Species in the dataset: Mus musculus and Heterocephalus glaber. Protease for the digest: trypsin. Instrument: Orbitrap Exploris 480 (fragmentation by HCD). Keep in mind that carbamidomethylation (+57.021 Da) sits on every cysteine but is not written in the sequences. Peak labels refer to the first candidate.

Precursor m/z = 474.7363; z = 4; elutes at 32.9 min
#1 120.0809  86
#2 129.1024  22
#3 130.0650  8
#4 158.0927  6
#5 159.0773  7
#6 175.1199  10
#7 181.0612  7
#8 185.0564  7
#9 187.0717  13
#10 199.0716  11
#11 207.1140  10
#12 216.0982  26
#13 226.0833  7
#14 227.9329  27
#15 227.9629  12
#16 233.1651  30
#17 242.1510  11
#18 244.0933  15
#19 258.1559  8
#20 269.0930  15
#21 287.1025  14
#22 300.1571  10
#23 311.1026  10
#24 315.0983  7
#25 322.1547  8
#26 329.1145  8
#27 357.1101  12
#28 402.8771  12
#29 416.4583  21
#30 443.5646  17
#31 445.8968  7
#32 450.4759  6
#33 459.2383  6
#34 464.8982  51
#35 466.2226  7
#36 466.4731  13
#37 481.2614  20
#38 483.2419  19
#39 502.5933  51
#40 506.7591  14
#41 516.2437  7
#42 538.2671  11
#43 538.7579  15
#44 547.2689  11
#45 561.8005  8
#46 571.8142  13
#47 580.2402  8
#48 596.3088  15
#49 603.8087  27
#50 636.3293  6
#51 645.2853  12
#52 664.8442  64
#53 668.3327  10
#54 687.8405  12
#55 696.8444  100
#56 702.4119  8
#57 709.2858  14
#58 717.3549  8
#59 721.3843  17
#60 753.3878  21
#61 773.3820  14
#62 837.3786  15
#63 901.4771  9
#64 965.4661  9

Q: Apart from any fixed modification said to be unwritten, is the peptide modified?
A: Yes. Modification entry: oxidation on M14.

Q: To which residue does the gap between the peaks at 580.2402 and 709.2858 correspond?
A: A residue mass of 129.0426, that of glutamate (E), matches the observed gap of 129.0456.

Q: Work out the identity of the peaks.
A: 175.1199 -> y1; 322.1547 -> y2; 580.2402 -> y4; 709.2858 -> y5; 837.3786 -> y6; 965.4661 -> y7; 483.2419 -> y7(2+); 547.2689 -> y8(2+); 603.8087 -> y9(2+); 402.8771 -> y9(3+); 668.3327 -> y10(2+); 696.8444 -> y11(2+); 464.8982 -> y11(3+); 753.3878 -> y12(2+); 502.5933 -> y12(3+); 244.0933 -> b2; 158.0927 -> y1-17; 258.1559 -> y2-64; 516.2437 -> y4-64; 645.2853 -> y5-64; 773.3820 -> y6-64; 901.4771 -> y7-64; 538.2671 -> y8-18(2+); 538.7579 -> y8-17(2+); 571.8142 -> y9-64(2+); 664.8442 -> y11-64(2+); 687.8405 -> y11-18(2+); 721.3843 -> y12-64(2+); 226.0833 -> b2-18; 216.0982 -> a2; 159.0773 -> internal-GE-28; 187.0717 -> internal-GE; 242.1510 -> internal-LQ; 300.1571 -> internal-LGE; 120.0809 -> immonium F

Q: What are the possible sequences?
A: NEFLGELQKKEEEM[+15.9949]R
Match confidence: 0.99

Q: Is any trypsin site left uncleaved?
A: The sequence shows 2: after K9 and K10.

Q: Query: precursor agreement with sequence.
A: The deviation from the calculated m/z of 474.7346 is +3.5 ppm.

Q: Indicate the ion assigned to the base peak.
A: The ion at m/z 696.8444 is y11(2+), corresponding to the last 11 residues (GELQKKEEEMR), charge 2+.

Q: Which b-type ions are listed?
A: b2.